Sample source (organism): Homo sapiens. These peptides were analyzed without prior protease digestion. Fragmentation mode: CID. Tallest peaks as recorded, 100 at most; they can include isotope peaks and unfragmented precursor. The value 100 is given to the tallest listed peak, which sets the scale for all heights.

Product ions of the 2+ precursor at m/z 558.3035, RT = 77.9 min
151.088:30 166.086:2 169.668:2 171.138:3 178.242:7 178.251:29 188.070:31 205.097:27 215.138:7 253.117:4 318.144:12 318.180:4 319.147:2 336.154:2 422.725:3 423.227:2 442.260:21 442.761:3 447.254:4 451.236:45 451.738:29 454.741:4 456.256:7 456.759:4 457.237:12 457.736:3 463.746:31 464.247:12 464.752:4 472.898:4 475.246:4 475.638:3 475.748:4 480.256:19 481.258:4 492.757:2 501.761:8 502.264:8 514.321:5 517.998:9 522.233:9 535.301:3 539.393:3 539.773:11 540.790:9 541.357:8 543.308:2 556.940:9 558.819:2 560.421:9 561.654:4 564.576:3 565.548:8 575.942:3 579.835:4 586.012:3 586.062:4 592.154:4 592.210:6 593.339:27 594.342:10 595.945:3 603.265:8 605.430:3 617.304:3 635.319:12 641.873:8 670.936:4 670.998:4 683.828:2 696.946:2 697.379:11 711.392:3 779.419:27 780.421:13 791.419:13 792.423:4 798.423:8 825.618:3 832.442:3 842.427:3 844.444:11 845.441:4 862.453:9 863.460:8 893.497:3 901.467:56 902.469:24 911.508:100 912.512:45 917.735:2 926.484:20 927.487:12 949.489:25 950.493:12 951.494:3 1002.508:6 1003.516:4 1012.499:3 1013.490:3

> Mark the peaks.
205.097 = y1 | 215.138 = b2 | 318.180 = y2 | 422.725 = y6^2 | 423.227 = y6^2 iso1 | 447.254 = b8-H2O^2 | 451.236 = y7^2 | 451.738 = y7^2 iso1 | 456.256 = b8^2 | 456.759 = b8^2 iso1 | 492.757 = y8-H2O^2 | 501.761 = y8^2 | 502.264 = y8^2 iso1 | 543.308 = y4-H2O | 711.392 = b6 | 798.423 = b7 | 844.444 = y6 | 845.441 = y6 iso1 | 893.497 = b8-H2O | 901.467 = y7 | 902.469 = y7 iso1 | 911.508 = b8 | 912.512 = b8 iso1 | 1002.508 = y8 | 1003.516 = y8 iso1

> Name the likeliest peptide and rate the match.
ITGPWRSLW
Confidence: 0.99
Looks chimeric with: STFWLRASF (2+), giving 166.086 = y1 | 253.117 = y2 | 336.154 = b3 | 480.256 = y4 | 522.233 = b4 | 593.339 = y5 | 635.319 = b5 | 779.419 = y6 | 791.419 = b6 | 862.453 = b7 | 926.484 = y7 | 949.489 = b8